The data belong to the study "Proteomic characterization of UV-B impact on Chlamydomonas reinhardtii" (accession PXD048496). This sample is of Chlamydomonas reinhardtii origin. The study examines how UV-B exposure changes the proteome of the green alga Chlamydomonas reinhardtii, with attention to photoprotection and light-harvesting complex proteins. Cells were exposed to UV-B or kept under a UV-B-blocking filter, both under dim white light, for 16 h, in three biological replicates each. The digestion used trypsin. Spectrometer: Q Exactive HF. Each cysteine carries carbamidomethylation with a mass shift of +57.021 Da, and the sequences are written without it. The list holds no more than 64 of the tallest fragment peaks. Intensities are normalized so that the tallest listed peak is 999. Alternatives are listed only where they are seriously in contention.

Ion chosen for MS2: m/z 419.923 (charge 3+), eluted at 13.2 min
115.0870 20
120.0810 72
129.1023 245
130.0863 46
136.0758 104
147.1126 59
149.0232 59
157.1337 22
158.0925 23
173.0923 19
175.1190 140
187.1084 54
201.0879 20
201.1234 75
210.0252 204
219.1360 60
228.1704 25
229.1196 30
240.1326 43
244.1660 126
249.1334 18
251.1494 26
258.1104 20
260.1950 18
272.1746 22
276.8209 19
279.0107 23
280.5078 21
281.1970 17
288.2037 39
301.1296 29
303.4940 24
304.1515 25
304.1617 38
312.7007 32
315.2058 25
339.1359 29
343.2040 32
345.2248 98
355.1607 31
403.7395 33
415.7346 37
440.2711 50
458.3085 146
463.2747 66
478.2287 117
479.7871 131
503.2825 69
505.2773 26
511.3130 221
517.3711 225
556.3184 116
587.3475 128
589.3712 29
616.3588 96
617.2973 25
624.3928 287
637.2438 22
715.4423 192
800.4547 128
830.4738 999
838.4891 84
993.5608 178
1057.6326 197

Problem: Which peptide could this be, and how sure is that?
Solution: SIVKDKELLGR - 0.98

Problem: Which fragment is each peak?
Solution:
175.12	y(1)
345.22	y(3)
458.31	y(4)
587.35	y(5)
715.44	y(6)
830.47	y(7)
479.79	y(8)^2
1057.63	y(9)
201.12	b(2)
800.45	b(7)
158.09	y(1)-NH3
228.17	internal-VK

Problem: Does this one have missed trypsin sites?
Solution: 2 missed: after K4 and K6.

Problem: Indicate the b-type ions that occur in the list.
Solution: b2 and b7.

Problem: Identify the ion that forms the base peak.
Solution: Ion y(7) is the peak at m/z 830.4738: the last 7 residues (DKELLGR), charge 1+.

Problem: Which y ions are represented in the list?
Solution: y1, y3, y4, y5, y6, y7, y8 and y9.